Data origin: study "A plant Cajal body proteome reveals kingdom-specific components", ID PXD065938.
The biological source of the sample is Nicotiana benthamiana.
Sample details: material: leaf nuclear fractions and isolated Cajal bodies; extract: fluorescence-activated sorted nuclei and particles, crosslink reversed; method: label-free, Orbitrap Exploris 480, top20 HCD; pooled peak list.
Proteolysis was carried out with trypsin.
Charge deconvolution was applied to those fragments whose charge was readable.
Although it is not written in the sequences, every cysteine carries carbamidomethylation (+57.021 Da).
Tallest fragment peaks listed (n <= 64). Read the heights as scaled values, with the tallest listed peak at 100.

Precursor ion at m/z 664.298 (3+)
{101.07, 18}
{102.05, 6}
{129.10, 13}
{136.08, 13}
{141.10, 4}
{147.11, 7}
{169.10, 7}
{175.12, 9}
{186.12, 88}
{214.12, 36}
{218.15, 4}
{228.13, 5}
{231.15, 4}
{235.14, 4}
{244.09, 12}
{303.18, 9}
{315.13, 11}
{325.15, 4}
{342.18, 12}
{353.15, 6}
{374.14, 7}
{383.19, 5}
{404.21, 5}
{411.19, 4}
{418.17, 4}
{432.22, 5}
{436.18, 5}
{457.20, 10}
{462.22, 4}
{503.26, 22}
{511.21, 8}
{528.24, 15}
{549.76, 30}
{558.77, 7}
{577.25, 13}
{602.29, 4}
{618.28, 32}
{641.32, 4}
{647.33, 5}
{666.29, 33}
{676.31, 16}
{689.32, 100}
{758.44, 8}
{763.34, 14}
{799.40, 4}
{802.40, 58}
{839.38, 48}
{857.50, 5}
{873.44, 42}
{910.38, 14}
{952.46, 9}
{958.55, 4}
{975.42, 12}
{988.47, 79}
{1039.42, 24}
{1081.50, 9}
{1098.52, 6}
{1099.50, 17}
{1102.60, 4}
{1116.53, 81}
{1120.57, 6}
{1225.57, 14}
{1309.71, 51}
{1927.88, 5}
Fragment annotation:
147.11 → y1
218.15 → y2
462.22 → y4
577.25 → y5
676.31 → y6
839.38 → y7
952.46 → y8
1081.50 → y9
666.29 → b5
763.34 → b6
910.38 → b7
1039.42 → b8
129.10 → y1-H2O
411.19 → y7-H2O^2+
602.29 → b5-CH4SO
975.42 → b8-CH4SO
511.21 → b8-H2O^2+
101.07 → imm. Q
102.05 → imm. E
136.08 → imm. Y
Leading candidate: KFM[Oxidation]QDPM[Oxidation]EIYVDDEAK, probability 99%
Mods: oxidation on M3 and oxidation on M7
Intensity explained: 24%
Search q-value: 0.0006
Neutral mass: 1989.872 Da